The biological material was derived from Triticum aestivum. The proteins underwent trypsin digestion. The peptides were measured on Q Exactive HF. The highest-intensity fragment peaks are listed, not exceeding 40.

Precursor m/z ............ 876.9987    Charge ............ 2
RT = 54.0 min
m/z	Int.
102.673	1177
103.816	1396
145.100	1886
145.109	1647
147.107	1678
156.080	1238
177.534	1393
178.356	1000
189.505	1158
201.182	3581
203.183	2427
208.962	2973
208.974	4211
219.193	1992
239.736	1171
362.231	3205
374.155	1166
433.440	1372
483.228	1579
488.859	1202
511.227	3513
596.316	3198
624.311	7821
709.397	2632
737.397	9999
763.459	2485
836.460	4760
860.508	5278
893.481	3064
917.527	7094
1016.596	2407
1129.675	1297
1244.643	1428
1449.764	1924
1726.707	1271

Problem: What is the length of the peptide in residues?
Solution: Its length is 12 residues.

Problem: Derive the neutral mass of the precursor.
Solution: Computed: 1751.983 Da. Method: (m/z − 1.00728) × 2.

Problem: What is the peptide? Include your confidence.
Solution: [+304.2054]-GC[+45.9877]LLVGPPGTGK[+304.2054]
Conf.: 0.99

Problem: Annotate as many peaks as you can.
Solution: {"362.23": "b1", "483.23": "a2", "511.23": "b2", "596.32": "a3", "624.31": "b3", "709.40": "a4", "737.40": "b4", "763.46": "y5", "836.46": "b5", "860.51": "y6", "893.48": "b6", "917.53": "y7", "1016.60": "y8", "1129.68": "y9"}

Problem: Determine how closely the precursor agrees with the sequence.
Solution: Calculation gives m/z 877.0017, hence an error of -3.4 ppm.

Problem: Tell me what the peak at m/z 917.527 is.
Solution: m/z 917.527 is identified as y7, representing the last 7 residues (GPPGTGK), charge 1+.

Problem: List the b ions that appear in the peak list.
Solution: b1, b2, b3, b4, b5 and b6.

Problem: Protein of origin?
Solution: AAA+ ATPase domain-containing protein (CFC21_105953, A0A9R1MDB3), residues 269 to 280; it is shared, with other genes numbering 2.